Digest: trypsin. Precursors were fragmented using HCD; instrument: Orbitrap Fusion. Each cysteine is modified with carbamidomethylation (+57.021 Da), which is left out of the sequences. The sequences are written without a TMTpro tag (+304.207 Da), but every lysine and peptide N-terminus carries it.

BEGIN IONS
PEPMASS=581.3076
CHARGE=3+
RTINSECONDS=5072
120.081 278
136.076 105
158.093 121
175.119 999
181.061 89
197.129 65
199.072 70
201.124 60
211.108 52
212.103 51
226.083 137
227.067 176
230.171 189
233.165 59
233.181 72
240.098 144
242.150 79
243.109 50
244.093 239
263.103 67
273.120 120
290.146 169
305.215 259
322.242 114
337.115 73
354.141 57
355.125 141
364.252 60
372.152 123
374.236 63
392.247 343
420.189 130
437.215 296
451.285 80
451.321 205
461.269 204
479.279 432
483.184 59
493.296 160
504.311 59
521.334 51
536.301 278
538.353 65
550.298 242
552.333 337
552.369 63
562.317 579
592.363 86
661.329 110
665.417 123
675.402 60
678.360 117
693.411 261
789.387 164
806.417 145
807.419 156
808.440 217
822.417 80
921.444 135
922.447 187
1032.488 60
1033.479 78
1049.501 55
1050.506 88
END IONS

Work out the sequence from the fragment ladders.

Since the precursor at m/z 581.3076 has charge 3+, its neutral mass is 1740.901 Da.

y ions: C-terminus first, starting mass water plus a proton (19.018):
y1 175.119: +156.101 = R
y2 290.146: +115.027 = D
y3 437.215: +147.069 = F
y4 550.298: +113.083 = L/I
y5 678.360: +128.062 = Q
y6 806.417: +128.057 = Q
y7 921.444: +115.027 = D
y8 1049.501: +128.057 = Q
Subtract the last y ion from the whole peptide (MH+): 692.41 = a gap of unknown composition

Here is the b series, read from the N-terminus and starting from a proton (1.007):
b1 392.247: +391.240 = S with the terminal +304.21
b2 479.279: +87.032 = S
b4 693.411: +214.132 = possibly L/I + T (order not shown)

That gives SS{214.132}QDQQLFDR; these steps do not settle the rest. Read L as L or I.

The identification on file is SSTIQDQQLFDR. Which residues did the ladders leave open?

- TI: calculated 214.132, observed 214.132
Total: 1740.897 Da calculated, 1740.901 Da from the precursor.

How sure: 0.99
Ions assigned: 175.119 y1, 562.317 b3-H2O, 479.279 b2, 392.247 b1, 552.333 a3, 437.215 y3, 120.081 F immonium, 693.411 b4, 305.215 intact tag, 550.298 y4, 244.093 QD internal, 461.269 b2-H2O, 290.146 y2, 789.387 y6-NH3, 806.417 y6, 921.444 y7, 420.189 y3-NH3, 372.152 QDQ internal, 665.417 a4, 158.093 y1-NH3, 273.120 y2-NH3, 678.360 y5, 661.329 y5-NH3, 451.285 a2, 242.150 IQ internal, 263.103 FD internal, 364.252 a1, 675.402 b4-H2O, 1049.501 y8